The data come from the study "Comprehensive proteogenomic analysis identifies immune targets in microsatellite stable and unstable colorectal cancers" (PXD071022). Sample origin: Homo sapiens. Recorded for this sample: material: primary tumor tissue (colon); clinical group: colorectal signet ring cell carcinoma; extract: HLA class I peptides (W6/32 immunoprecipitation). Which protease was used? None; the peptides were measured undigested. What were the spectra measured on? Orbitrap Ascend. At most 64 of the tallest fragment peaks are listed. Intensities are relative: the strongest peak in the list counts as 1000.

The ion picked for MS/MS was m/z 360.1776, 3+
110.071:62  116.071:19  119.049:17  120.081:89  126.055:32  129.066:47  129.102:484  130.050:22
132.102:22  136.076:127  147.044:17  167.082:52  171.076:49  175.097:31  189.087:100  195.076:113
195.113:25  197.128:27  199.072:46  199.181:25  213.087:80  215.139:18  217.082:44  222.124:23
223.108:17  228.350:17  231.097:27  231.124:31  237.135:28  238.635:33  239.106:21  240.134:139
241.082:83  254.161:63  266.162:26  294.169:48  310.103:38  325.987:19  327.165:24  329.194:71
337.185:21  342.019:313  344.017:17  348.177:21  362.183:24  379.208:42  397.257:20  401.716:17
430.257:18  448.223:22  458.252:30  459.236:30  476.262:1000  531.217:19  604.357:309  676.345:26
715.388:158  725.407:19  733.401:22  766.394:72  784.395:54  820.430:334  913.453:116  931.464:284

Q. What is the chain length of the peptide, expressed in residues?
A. The peptide is 9 residues long.

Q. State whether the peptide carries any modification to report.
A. None.

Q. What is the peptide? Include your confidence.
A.
  EESEKPRGF (firm, 99%)

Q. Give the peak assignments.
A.
y4	476.262
y7	820.430
y5	604.357
y8-H2O	931.464
y6-H2O	715.388
internal ES-CO	189.087
immonium F	120.081
b2-H2O	241.082
internal PR	254.161
y5-NH3++	294.169
internal ES-H2O	199.072
internal ES	217.082
y3	379.208
y4++	238.635
y4-NH3	459.236
y4-H2O	458.252
a2	231.097
y3-NH3	362.183
y6	733.401
b8-H2O++	448.223
y7-H2O++	401.716
y2	223.108

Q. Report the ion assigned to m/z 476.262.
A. The identity of the m/z 476.262 peak is y4: the last 4 residues (PRGF), charge 1+.

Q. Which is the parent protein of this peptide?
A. Chromobox protein homolog 1 (CBX1, P83916), residues 105 to 113.